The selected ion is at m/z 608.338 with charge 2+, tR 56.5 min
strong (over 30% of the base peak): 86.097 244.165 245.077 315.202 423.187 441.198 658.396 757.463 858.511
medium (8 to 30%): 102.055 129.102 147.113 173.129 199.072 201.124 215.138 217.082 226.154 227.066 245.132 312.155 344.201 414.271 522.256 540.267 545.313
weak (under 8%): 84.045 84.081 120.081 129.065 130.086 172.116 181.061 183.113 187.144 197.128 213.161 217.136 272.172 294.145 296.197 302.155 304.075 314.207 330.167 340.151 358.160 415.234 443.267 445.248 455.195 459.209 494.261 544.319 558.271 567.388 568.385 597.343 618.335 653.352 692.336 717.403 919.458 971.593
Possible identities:
  EDLTVIMVAPK: 0.50
  EDITVIMVAPK: 0.50
I/L variants: identical fragment masses.
Precursor neutral mass: 1214.661 Da
Interpreted peaks, taking the likeliest candidate:
immonium E-H2O	84.045
immonium K-NH3	84.081
immonium L/I	86.097
a1	102.055
y1-H2O	129.102
y1-NH3	130.086
y1	147.113
int TV-CO	173.129
int TV-H2O	183.113
int LT-CO	187.144
int LT-H2O	197.128
int TV	201.124
int VI	213.161
int LT	215.138
a2	217.082
int IM-CO	217.136
y2-H2O	226.154
b2-H2O	227.066
y2	244.165
b2	245.077
int IM	245.132
int LTV-H2O	296.197
int MVA	302.155
int LTV	314.207
y3	315.202
a3	330.167
b3-H2O	340.151
int VIM	344.201
b3	358.160
y4	414.271
int IMVA	415.234
b4-H2O	441.198
int VIMV	443.267
int TVIM	445.248
b4	459.209
b5-H2O	540.267
y5	545.313
b5	558.271
b6-H2O	653.352
y6	658.396
y7	757.463
y8	858.511
y9	971.593
Probably mixed in: HNAPVVVIAGGLGSFEPR, 3+, precursor 607.33. Ions: y2 272.172, b6 618.335, y6 692.336, b7 717.403, y9 919.458

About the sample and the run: Sample source (organism): Maribacter sp. MAR_2009_72. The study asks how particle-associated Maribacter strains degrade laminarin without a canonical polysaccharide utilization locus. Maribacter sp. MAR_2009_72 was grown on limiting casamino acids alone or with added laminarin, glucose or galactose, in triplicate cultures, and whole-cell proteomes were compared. Sample details: strain: MAR_2009_72 (DSM 29384); material: cells; medium: HaHa_100V with 0.3 g/L casamino acids; treatment: galactose; dose: 2 g/L; time: harvest at OD600 0.25. Digestion was done with trypsin. The instrument in this experiment was Q Exactive HF; ions were fragmented by HCD.